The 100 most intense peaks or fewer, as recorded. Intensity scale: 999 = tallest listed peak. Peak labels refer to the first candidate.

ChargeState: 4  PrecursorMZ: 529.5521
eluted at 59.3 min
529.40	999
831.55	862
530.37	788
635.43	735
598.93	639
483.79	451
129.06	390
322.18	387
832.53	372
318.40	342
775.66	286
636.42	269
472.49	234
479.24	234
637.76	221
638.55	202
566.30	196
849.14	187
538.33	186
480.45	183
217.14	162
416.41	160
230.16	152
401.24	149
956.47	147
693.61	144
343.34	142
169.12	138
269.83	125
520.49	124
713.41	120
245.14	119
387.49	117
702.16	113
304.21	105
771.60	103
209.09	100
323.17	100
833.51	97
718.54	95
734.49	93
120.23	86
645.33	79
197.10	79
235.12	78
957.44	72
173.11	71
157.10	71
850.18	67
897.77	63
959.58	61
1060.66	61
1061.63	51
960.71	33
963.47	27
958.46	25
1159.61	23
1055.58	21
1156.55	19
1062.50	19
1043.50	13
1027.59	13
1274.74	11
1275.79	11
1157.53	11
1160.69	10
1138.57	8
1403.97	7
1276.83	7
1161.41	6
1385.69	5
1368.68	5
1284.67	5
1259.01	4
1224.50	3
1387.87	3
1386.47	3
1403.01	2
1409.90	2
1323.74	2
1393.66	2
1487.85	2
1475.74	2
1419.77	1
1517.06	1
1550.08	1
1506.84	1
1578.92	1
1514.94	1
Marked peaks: immonium F = 120.23, a2 = 157.10, y4^2+ = 269.83, b3-H2O = 304.21, y5^2+ = 318.40, b3 = 322.18, y10^3+ = 387.49, y3 = 401.24, y7^2+ = 416.41, y4 = 538.33, b5 = 566.30, y15^3+ = 598.93, y5 = 635.43, y5 M+1 = 636.42, y11^2+ = 637.76, y12^2+ = 702.16, b6 = 713.41, y6 = 734.49, y13^2+ = 775.66, y7 = 831.55, y7 M+1 = 832.53, y14^2+ or b15-H2O^2+ = 849.14, y15^2+ = 897.77, b8 = 956.47, b8 M+1 = 957.44, y8 = 959.58, y8 M+1 = 960.71, b9 = 1055.58, y9 = 1060.66, y9 M+1 = 1061.63, b10 = 1156.55, b10 M+1 = 1157.53, y10 = 1159.61, y10 M+1 = 1160.69, y11 = 1274.74, y11 M+1 = 1275.79, b11 = 1284.67
Top hit: LAHPFFQDVTKPVPHLRL
Match confidence: 99%
Alternative assignments: none
Mods: none
Chemical formula: C101H155N27O23
Precursor error: +0.2 ppm
Intensity explained: 54%
Bonds covered: 12 of 17
Taxon: Homo sapiens
Cleavage: one end was not made by the enzyme

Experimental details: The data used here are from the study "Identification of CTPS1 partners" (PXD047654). Material from Homo sapiens was analysed. Protease used: trypsin. For these measurements the instrument was Orbitrap Fusion and fragmentation was done by HCD. Fragment tolerance: 0.5 m/z.